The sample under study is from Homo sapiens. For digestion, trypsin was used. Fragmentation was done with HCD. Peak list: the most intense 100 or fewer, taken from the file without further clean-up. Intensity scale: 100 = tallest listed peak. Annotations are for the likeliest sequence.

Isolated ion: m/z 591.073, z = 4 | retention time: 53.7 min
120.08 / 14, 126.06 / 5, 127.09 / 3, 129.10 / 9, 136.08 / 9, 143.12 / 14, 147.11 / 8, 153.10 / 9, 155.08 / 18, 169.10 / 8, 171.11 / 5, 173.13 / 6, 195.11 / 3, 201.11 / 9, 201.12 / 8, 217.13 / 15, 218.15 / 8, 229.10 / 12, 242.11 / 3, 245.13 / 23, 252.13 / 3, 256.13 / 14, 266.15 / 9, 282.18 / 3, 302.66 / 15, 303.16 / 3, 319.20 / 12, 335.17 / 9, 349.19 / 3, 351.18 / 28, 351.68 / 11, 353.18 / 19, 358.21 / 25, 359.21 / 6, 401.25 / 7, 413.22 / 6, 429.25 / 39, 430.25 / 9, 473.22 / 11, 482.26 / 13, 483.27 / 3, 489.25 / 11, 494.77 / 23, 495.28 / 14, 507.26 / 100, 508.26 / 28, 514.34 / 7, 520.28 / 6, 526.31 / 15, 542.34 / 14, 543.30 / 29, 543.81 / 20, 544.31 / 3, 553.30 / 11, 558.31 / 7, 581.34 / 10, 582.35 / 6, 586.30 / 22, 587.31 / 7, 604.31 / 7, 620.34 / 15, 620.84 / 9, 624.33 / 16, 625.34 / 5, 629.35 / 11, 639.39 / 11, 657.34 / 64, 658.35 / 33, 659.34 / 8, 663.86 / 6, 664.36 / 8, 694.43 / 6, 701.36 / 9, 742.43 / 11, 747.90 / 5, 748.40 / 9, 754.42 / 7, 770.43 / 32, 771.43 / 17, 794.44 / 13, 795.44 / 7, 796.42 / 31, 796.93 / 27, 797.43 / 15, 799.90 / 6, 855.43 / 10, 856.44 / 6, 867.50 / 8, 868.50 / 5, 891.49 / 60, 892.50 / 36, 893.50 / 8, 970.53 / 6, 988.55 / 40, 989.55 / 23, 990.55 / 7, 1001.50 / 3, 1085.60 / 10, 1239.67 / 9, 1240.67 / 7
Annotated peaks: y1 at 147.11 | y2 at 218.15 | y3 at 319.20 | y4 at 482.26 | y5 at 553.30 | y6 at 624.33 | y8 at 794.44 | y9 at 891.49 | y10 at 988.55 | y10²⁺ at 494.77 | y11 at 1085.60 | y11²⁺ at 543.30 | y13 at 1239.67 | y13²⁺ at 620.34 | y14²⁺ at 663.86 | y16²⁺ at 747.90 | y17²⁺ at 796.42 | b2 at 229.10 | b4 at 473.22 | b5 at 586.30 | b6 at 657.34 | b7 at 770.43 | y1-H2O at 129.10 | y2-NH3 at 201.12 | y10-H2O at 970.53 | a2 at 201.11 | a5 at 558.31 | a6 at 629.35 | a7 at 742.43 | int PG-CO at 127.09 | int PG at 155.08 | int PA at 169.10 | int PP at 195.11 | int PF-CO at 217.13 | int SPG at 242.11 | int PF at 245.13 | int PGP at 252.13 | int PAS at 256.13 | int PPA at 266.15 | int ALP at 282.18 | int PGPP at 349.19 | int PPAS at 353.18 | int PFL at 358.21 | int PFLA at 429.25 | int MPFL at 489.25 | int PPASPG at 507.26 | int PFLAL at 542.34 | F immonium at 120.08 | Y immonium at 136.08 | int PFL isotope at 359.21 | int PFLA isotope at 430.25 | y4 isotope at 483.27 | y10²⁺ isotope at 495.28 | int PPASPG isotope at 508.26 | y11²⁺ isotope at 543.81 | y11²⁺ 2nd isotope at 544.31 | b5 isotope at 587.31 | y13²⁺ isotope at 620.84 | y6 isotope at 625.34 | b6 isotope at 658.35 | b6 2nd isotope at 659.34 | y16²⁺ isotope at 748.40 | b7 isotope at 771.43 | y8 isotope at 795.44 | y17²⁺ isotope at 796.93 | y17²⁺ 2nd isotope at 797.43 | y9 isotope at 892.50 | y9 2nd isotope at 893.50 | y10 isotope at 989.55 | y10 2nd isotope at 990.55 | y13 isotope at 1240.67
Likeliest peptide: PMPFLALPPASPGPPPGLAAYTAK
Confidence: very strong, 99%
Mods: none | Elemental formula: C113H173N25O28S | From protein: Poly(rC)-binding protein 4 (PCBP4, P57723) | Measured neutral mass: 2360.263 Da
Probably mixed in: GLGTDEDTIIDIITHR (3+), giving b2 at 171.11 | y4 at 526.31 | y5 at 639.39 | y6 at 754.42 | y7 at 867.50